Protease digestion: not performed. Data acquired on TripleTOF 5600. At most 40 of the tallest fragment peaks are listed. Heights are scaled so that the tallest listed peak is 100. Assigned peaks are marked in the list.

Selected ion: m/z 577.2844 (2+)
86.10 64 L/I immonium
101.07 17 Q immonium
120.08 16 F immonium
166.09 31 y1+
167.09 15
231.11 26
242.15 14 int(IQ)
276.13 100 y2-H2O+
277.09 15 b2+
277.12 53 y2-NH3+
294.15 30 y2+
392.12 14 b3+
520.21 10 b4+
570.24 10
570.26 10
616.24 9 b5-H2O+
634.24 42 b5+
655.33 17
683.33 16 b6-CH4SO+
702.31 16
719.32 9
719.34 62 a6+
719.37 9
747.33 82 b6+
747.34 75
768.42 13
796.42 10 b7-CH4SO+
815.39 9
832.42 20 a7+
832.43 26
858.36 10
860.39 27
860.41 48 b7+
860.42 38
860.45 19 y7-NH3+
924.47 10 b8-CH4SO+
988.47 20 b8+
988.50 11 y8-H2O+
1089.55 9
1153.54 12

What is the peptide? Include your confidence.
M[+15.9949]EDKNIIQF (prob. 99%)

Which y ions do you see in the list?
y1 and y2.

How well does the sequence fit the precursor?
The m/z should be 577.2815 in theory, so the error is +5.0 ppm.